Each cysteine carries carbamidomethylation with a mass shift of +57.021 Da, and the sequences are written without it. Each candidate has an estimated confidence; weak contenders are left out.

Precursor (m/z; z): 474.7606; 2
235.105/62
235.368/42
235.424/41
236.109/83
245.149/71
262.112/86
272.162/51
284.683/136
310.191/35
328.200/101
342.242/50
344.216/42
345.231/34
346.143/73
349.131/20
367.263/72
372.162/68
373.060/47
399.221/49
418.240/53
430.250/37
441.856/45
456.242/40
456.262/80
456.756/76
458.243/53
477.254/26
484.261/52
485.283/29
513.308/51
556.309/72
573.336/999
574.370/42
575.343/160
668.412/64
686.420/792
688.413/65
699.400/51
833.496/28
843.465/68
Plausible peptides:
  DFIVEGLR - 98%
Formula: C43H69N11O13; Matched intensity: 56%; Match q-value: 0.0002; Protein match: Polyphosphate kinase (ppk1, A0A0H3C7E3); Residues the ladder does not order: V4-E5, G6-R8
Fragment annotation: 573.336: y5, 686.420: y6, 328.200: y3-NH3, 456.262: y4-H2O, 556.309: y5-NH3, 668.412: y6-H2O, 235.105: a2, 399.221: int. IVEG, 345.231: y3, 833.496: y7

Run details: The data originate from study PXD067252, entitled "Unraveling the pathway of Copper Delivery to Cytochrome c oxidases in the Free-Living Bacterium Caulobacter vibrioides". The sample was sourced from Caulobacter vibrioides NA1000. Sample conditions: strain: NA1000; material: whole cells. Proteins were subjected to digestion with trypsin. For these measurements the instrument was timsTOF Pro.